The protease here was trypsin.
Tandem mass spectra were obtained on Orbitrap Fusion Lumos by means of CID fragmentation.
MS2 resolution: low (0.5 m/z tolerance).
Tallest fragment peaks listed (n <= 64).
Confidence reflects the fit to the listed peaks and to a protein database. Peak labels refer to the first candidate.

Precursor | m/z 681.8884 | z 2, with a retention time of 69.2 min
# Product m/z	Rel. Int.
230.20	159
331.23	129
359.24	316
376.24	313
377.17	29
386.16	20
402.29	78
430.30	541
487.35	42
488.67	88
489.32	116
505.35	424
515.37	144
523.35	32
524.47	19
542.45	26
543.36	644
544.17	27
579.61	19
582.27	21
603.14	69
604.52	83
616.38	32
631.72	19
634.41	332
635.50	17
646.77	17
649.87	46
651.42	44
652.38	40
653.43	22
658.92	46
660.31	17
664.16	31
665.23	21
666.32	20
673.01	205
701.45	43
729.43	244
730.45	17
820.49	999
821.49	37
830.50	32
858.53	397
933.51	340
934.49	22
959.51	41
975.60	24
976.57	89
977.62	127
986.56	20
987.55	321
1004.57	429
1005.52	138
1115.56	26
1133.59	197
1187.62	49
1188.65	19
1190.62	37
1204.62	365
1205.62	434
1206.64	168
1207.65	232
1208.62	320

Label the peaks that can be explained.
y4 (820.49), b3 (543.36), b2 (430.30), y6 (1004.57), y2 (505.35), b5 (858.53), y5 (933.51), y3 (634.41), b6 (987.55), b1 (359.24), y1 (376.24), b4 (729.43), p-H2O++ (673.01), a3 (515.37), y6 isotope (1005.52), a1 (331.23), a2 (402.29), a4 (701.45), y2-H2O (487.35), a6 (959.51), y4 isotope (821.49), y3-H2O (616.38), a5 (830.50), y1 isotope (377.17), b3 isotope (544.17), y5 isotope (934.49), y6-H2O (986.56), y3 isotope (635.50), b4 isotope (730.45)

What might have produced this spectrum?
- [+229.1629]-EAIWEEK[+229.1629], 99%

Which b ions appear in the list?
b1, b2, b3, b4, b5 and b6.

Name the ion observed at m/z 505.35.
The ion y2 accounts for m/z 505.35: the last 2 residues (EK), charge 1+.